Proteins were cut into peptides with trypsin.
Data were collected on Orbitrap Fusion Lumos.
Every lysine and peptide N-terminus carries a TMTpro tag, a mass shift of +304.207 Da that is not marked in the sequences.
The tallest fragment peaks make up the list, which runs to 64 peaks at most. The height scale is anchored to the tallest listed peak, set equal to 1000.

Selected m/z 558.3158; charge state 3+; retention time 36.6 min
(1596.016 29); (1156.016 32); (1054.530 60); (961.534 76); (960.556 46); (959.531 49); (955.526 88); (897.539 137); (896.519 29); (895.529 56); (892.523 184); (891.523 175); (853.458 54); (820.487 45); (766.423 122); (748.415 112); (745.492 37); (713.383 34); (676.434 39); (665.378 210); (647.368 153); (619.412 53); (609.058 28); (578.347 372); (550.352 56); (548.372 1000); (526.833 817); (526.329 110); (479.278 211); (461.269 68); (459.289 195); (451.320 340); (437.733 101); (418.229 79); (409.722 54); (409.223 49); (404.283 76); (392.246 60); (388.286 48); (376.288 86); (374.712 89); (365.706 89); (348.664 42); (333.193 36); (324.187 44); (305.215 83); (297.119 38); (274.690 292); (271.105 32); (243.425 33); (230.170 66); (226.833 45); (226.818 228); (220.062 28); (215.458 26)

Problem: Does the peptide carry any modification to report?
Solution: Modifications to report: none.

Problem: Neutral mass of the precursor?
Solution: The calculation (m/z − 1.00728) × 3 returns 1671.926 Da.

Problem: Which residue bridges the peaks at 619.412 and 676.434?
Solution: The gap comes to 57.022. The residue that fits is glycine (G), residue mass 57.021.

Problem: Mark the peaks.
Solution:
y_1: 451.320
y_2: 548.372
y_2++: 274.690
y_3: 619.412
y_4: 676.434
y_6: 820.487
b_1: 392.246
b_2: 479.278
b_3: 578.347
b_4: 665.378
b_5: 766.423
b_6: 853.458
b_9: 1054.530
b_2-H2O: 461.269
b_4-H2O: 647.368
b_5-H2O: 748.415
a_3: 550.352
intact tag: 305.215

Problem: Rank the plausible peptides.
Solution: {"SSVSTSGSGAPK": 0.99}